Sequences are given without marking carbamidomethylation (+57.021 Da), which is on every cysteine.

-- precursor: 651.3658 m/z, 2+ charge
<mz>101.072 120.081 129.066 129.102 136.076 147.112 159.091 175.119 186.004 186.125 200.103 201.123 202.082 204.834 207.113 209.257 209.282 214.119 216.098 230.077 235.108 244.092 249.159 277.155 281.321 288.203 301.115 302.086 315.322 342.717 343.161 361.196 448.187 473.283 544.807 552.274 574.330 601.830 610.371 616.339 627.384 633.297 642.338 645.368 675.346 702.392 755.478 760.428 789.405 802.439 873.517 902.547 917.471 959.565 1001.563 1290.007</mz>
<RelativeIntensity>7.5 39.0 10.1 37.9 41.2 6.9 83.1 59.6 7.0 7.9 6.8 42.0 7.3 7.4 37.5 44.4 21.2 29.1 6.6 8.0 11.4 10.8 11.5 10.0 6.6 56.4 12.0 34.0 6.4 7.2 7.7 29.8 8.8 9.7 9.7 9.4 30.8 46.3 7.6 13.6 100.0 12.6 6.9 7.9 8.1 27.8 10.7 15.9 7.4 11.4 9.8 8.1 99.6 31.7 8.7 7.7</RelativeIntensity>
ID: VNEGFKPIELR - 0.99
Modified residues: none; Chemical formula: C59H96N16O17; Calculated monoisotopic mass: 1300.7139 Da; Precursor mass error: +2.4 ppm; Bond coverage: 8 of 10; Species: Liquorilactobacillus hordei; Precursor neutral mass: 1300.717 Da
Marked peaks:
627.384	y5
175.119	y1
288.203	y2
601.830	y10 2+
120.081	immonium F
959.565	y8
214.119	b2
301.115	int(NEG)
755.478	y6
544.807	y9 2+
675.346	b6
902.547	y7
186.125	a2
343.161	b3

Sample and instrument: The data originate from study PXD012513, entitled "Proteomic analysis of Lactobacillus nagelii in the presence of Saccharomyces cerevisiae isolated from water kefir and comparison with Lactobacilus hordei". Recorded for this sample: organism: Liquorilactobacillus hordei; strain: TMW 1.1822; material: whole culture cells; treatment: none (single culture); time: 10 hour; medium: water kefir medium. The peptides come from proteins digested with trypsin. Mass spectrometer: Q Exactive HF. Fragmentation method: HCD.